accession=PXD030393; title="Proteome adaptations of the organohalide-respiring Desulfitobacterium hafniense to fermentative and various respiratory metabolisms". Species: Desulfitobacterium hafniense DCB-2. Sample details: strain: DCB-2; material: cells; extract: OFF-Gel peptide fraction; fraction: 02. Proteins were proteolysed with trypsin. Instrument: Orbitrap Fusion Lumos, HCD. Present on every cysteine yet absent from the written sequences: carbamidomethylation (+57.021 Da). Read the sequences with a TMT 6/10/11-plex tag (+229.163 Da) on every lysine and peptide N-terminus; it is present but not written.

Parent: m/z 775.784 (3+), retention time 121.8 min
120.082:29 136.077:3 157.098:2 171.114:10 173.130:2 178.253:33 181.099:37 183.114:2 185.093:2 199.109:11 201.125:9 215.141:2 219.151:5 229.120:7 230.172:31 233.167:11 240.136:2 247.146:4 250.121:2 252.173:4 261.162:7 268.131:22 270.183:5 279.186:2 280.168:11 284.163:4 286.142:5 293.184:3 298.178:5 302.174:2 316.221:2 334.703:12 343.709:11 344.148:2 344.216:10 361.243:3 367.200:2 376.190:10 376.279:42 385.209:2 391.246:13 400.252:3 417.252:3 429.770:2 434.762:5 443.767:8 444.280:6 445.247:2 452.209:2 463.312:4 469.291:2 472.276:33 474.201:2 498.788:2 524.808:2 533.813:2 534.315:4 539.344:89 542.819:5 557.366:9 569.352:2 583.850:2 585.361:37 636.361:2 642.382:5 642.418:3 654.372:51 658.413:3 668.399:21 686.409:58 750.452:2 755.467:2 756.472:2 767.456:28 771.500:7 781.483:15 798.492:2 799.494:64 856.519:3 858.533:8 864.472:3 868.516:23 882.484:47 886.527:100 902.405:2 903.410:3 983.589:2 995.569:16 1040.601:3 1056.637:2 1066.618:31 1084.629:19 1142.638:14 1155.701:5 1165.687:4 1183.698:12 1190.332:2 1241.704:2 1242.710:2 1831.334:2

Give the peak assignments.
376.279 is y(1) +K, 539.344 is y(2) +Y, 654.372 is y(3) +D, 767.456 is y(4) +L, 882.484 is y(5) +D, 995.569 is y(6) +L, 1142.638 is y(7) +F, 1241.704 is y(8) +V, 344.216 is b(1) +N, 472.276 is b(2) +Q, 585.361 is b(3) +I, 686.409 is b(4) +T, 799.494 is b(5) +L, 886.527 is b(6) +S, 983.589 is b(7) +P, 1084.629 is b(8) +T, 1183.698 is b(9) +V, 636.361 is y(3)-H2O, 864.472 is y(5)-H2O, 668.399 is b(4)-H2O, 781.483 is b(5)-H2O, 868.516 is b(6)-H2O, 1066.618 is b(8)-H2O, 1165.687 is b(9)-H2O, 316.221 is a(1), 444.280 is a(2), 557.366 is a(3), 658.413 is a(4), 771.500 is a(5), 858.533 is a(6), 1056.637 is a(8), 1155.701 is a(9), 157.098 is internal-SP-CO, 171.114 is internal-PT-CO, 173.130 is internal-LS-CO, 181.099 is internal-PT-H2O, 183.114 is internal-LS-H2O, 185.093 is internal-SP, 199.109 is internal-PT, 201.125 is internal-LS, 215.141 is internal-IT, 219.151 is internal-VF-CO, 229.120 is internal-LD, 233.167 is internal-FL-CO, 247.146 is internal-VF, 261.162 is internal-FL, 268.131 is internal-SPT-H2O, 280.168 is internal-LSP-H2O, 284.163 is internal-TLS-H2O, 286.142 is internal-SPT, 298.178 is internal-LSP, 302.174 is internal-TLS, 344.148 is internal-DLD, 376.190 is internal-FLD, 385.209 is internal-SPTV, 445.247 is internal-PTVF, 120.082 is F immonium, 136.077 is Y immonium, 230.172 is whole tag, 1242.710 is y(8)+i

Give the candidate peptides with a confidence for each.
NQITLSPTVFLDLDYK
Assignment confidence: confident, 99%

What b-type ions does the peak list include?
b1, b2, b3, b4, b5, b6, b7, b8 and b9.

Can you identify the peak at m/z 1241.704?
The ion y(8) accounts for m/z 1241.704: the last 8 residues (VFLDLDYK), charge 1+.